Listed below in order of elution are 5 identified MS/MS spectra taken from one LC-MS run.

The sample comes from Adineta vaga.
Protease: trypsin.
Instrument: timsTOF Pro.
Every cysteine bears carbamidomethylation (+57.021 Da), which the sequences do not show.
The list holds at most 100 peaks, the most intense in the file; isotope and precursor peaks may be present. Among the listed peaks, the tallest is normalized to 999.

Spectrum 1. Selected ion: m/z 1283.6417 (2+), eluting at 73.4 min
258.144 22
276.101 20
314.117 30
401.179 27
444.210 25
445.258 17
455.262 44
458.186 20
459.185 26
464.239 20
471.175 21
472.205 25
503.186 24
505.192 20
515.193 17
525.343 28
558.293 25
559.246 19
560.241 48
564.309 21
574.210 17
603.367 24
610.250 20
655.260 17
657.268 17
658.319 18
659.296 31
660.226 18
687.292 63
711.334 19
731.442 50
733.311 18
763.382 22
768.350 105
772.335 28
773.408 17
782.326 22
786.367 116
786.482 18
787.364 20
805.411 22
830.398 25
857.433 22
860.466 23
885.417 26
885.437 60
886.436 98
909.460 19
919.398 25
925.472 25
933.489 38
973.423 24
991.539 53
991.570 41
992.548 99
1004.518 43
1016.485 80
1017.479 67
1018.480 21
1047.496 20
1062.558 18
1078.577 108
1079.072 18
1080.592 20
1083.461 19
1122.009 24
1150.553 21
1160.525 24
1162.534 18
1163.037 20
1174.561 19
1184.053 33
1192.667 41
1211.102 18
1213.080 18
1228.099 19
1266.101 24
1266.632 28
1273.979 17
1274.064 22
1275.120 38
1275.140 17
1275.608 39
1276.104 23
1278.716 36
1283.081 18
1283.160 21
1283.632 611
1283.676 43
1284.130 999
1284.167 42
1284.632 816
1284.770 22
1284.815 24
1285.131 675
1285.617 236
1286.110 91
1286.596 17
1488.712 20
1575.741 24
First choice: IDSQGGTVVM(ox)GSQVLSPYQTIIEK
Probability correct: 90%
Runners-up: -
Elemental formula: C111H184N28O39S; Matched intensity: 7%; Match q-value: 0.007
Assigned peaks:
603.37	y(5)
731.44	y(6)
991.54	y(8)
1078.58	y(9)
444.21	b(4)
659.30	b(7)
857.43	b(9)
1488.71	b(15)
1575.74	b(16)
258.14	y(2)-H2O
773.41	y(14)-NH3²⁺
1275.14	parent-NH3²⁺

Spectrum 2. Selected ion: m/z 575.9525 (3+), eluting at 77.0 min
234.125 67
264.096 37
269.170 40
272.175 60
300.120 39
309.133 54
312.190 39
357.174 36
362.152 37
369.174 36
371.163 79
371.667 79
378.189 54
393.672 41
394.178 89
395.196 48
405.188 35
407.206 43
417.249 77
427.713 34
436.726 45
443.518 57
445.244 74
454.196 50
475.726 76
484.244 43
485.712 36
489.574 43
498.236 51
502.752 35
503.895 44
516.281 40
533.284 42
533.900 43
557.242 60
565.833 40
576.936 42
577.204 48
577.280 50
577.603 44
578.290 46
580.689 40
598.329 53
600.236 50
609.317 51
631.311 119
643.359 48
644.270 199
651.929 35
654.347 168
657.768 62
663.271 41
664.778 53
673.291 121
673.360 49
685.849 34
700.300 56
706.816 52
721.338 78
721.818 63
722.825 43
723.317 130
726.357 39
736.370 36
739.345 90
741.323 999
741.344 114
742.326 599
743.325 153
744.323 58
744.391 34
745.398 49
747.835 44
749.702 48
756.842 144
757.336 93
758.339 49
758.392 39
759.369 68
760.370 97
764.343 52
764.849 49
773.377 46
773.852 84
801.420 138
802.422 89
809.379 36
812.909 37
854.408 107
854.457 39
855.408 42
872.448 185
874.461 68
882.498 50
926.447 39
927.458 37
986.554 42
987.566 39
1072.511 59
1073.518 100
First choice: GAIDPSIFALPSYCSK
Probability correct: 99%
Runners-up: -
Elemental formula: C78H120N18O24S; Matched intensity: 45%; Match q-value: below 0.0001
Assigned peaks:
394.18	y(3)
557.24	y(4)
644.27	y(5)
741.32	y(6)
371.16	y(6)²⁺
854.41	y(7)
427.71	y(7)²⁺
1072.51	y(9)
357.17	b(4)
654.35	b(7)
801.42	b(8)
872.45	b(9)
723.32	y(6)-H2O
854.46	b(9)-H2O
300.12	int(DPS)
445.24	int(PSIF)
516.28	int(PSIFA)
742.33	y(6) M+1
743.33	y(6) M+2
744.32	y(6) M+3
802.42	b(8) M+1
855.41	y(7) M+1

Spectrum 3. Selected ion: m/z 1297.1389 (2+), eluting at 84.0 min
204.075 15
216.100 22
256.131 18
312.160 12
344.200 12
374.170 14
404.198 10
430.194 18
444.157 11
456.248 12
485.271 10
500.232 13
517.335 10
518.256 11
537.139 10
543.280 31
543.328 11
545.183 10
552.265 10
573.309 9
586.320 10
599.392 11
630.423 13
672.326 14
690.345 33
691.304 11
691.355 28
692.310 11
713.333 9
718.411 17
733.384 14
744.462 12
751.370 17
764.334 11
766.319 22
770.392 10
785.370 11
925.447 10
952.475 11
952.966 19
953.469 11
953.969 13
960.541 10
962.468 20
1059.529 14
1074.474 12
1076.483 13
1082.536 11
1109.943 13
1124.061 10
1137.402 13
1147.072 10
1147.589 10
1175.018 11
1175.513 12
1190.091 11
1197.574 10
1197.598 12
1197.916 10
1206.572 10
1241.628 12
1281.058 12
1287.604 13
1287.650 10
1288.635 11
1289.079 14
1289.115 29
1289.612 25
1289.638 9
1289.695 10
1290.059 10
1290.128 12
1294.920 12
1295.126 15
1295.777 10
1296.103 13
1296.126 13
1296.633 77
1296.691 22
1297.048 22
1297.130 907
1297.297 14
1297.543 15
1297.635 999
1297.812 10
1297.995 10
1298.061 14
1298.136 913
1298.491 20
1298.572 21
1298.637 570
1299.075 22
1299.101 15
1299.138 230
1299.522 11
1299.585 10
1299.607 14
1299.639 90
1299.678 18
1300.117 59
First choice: DVSQLFPDVVNCMQTDNLELKK
Probability correct: 90%
Runners-up: -
Elemental formula: C111H181N29O38S2; Matched intensity: 41%; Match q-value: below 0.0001
Assigned peaks:
517.34	y(4)
630.42	y(5)
744.46	y(6)
960.54	y(8)
952.48	y(16)²⁺
1082.54	y(18)²⁺
1190.09	y(20)²⁺
430.19	b(4)
543.28	b(5)
690.35	b(6)
1197.57	b(11)-NH3
1288.64	parent-NH3²⁺
1297.13	parent²⁺
1297.64	parent²⁺ M+1

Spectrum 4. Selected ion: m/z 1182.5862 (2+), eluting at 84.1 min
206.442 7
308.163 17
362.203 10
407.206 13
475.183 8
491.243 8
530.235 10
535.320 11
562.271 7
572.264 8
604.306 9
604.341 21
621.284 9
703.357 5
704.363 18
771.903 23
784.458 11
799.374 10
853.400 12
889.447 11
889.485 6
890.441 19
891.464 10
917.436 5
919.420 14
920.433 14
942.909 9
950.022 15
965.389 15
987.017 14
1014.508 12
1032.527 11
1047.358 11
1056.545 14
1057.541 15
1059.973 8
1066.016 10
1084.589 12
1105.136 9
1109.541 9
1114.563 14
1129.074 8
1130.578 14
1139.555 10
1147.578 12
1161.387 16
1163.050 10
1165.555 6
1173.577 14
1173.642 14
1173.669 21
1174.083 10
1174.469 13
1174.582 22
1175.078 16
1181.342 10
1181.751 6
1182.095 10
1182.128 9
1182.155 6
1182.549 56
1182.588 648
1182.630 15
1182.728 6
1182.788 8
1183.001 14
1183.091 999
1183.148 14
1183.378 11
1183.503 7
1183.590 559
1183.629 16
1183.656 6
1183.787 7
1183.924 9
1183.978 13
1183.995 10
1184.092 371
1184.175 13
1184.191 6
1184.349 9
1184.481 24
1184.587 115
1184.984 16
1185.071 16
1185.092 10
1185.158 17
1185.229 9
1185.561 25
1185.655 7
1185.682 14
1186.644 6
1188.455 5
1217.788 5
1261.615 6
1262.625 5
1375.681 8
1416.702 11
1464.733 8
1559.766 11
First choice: HLSDHLSELVENTLGDLEQSK
Probability correct: 90%
Runners-up: -
Elemental formula: C100H162N28O38; Matched intensity: 22%; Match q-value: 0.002
Assigned peaks:
362.20	y(3)
491.24	y(4)
604.34	y(5)
889.45	y(8)
703.36	b(6)
919.42	b(8)
1032.53	b(9)
1066.02	b(19)²⁺
1109.54	b(20)²⁺
572.26	b(5)-H2O
1014.51	b(9)-H2O
1173.58	parent-H2O²⁺
1182.59	parent²⁺
1174.08	parent-H2O²⁺ M+1
1174.58	parent-H2O²⁺ M+2
1175.08	parent-H2O²⁺ M+3

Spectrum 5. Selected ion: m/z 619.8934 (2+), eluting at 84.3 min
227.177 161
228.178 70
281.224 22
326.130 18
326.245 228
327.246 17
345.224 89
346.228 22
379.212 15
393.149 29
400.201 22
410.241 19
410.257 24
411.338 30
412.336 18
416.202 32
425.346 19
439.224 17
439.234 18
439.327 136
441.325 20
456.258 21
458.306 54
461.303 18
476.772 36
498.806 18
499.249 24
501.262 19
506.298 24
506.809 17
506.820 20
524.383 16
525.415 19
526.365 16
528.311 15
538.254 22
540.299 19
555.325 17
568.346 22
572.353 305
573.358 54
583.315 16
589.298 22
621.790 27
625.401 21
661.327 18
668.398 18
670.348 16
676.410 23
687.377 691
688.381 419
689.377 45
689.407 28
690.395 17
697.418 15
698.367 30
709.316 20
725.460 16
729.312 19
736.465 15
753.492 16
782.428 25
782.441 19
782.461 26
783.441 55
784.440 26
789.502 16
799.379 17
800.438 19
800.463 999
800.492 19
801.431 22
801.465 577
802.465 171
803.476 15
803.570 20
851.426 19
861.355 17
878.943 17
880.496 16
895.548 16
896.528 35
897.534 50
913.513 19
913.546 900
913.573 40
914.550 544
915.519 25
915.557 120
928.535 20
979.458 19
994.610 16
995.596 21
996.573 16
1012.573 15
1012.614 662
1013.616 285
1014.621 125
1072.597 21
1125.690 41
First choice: LLVLLDNLGIR
Probability correct: 99%
Runners-up: -
Elemental formula: C57H103N15O15; Matched intensity: 82%; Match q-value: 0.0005
Assigned peaks:
345.22	y(3)
458.31	y(4)
572.35	y(5)
687.38	y(6)
800.46	y(7)
913.55	y(8)
1012.61	y(9)
506.81	y(9)²⁺
1125.69	y(10)
227.18	b(2)
326.25	b(3)
439.33	b(4)
555.33	y(5)-NH3
670.35	y(6)-NH3
782.46	y(7)-H2O
783.44	y(7)-NH3
895.55	y(8)-H2O
896.53	y(8)-NH3
994.61	y(9)-H2O
995.60	y(9)-NH3
327.25	b(3) M+1
346.23	y(3) M+1
573.36	y(5) M+1
688.38	y(6) M+1
784.44	y(7)-NH3 M+1
801.47	y(7) M+1
802.47	y(7) M+2
914.55	y(8) M+1
915.56	y(8) M+2
1013.62	y(9) M+1
1014.62	y(9) M+2